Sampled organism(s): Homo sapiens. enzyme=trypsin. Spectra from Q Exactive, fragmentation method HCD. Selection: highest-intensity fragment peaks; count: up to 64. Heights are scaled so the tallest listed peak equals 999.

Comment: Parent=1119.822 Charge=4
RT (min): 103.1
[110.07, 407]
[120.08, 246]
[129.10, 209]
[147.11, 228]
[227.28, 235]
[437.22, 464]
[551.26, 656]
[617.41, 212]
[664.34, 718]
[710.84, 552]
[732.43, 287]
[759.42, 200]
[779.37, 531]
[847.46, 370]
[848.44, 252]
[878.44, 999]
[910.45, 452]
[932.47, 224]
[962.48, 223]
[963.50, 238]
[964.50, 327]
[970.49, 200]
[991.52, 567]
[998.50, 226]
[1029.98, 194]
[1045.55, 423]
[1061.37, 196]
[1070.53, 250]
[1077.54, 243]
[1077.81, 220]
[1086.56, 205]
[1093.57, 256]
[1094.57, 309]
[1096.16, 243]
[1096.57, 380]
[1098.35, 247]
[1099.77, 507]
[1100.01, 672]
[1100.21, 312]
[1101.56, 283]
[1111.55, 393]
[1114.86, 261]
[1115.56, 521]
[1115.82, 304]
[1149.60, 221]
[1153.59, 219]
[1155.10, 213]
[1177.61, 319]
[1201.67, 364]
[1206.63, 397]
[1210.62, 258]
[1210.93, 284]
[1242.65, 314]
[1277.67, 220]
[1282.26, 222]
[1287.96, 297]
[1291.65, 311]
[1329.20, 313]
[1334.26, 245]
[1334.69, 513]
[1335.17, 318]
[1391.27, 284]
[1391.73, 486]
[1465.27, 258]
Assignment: LGEHNIDVLEGNEQFINAAKIITHPNFNGNTLDN[Deamidated]DIMLIK 85%
Modifications: deamidation on N34
Calculated monoisotopic mass: 4475.2431 Da
Matched intensity: 51%
Backbone bonds with an ion: 19 of 39
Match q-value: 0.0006
Protein's organism: Sus scrofa
Precursor neutral mass: 4475.259 Da
Order not shown by the fragments: L1-H4, E10-G11, Q14-I16, K20-I21, I22-H24, P25-L32, I36-I39
Fragment assignments:
[110.07, 407] imm H
[120.08, 246] imm F
[129.10, 209] y1-H2O
[147.11, 228] y1
[227.28, 235] ?
[437.22, 464] b4
[551.26, 656] b5
[617.41, 212] y5
[664.34, 718] b6
[710.84, 552] b13^2
[732.43, 287] y6
[759.42, 200] ?
[779.37, 531] b7
[847.46, 370] y7
[848.44, 252] ?
[878.44, 999] b8
[910.45, 452] y16^2
[932.47, 224] ?
[962.48, 223] y8
[963.50, 238] ?
[964.50, 327] ?
[970.49, 200] ?
[991.52, 567] b9
[998.50, 226] ?
[1029.98, 194] ?
[1045.55, 423] ?
[1061.37, 196] ?
[1070.53, 250] ?
[1077.54, 243] y19-NH3^2
[1077.81, 220] ?
[1086.56, 205] ?
[1093.57, 256] ?
[1094.57, 309] ?
[1096.16, 243] ?
[1096.57, 380] ?
[1098.35, 247] ?
[1099.77, 507] ?
[1100.01, 672] ?
[1100.21, 312] ?
[1101.56, 283] ?
[1111.55, 393] ?
[1114.86, 261] ?
[1115.56, 521] prec-NH3^4
[1115.82, 304] prec-NH3^4 13C
[1149.60, 221] a11
[1153.59, 219] b21^2
[1155.10, 213] ?
[1177.61, 319] b11
[1201.67, 364] ?
[1206.63, 397] y21^2
[1210.62, 258] b33^3
[1210.93, 284] ?
[1242.65, 314] ?
[1277.67, 220] y23^2
[1282.26, 222] ?
[1287.96, 297] ?
[1291.65, 311] b12
[1329.20, 313] b24^2
[1334.26, 245] ?
[1334.69, 513] y24^2
[1335.17, 318] ?
[1391.27, 284] ?
[1391.73, 486] ?
[1465.27, 258] ?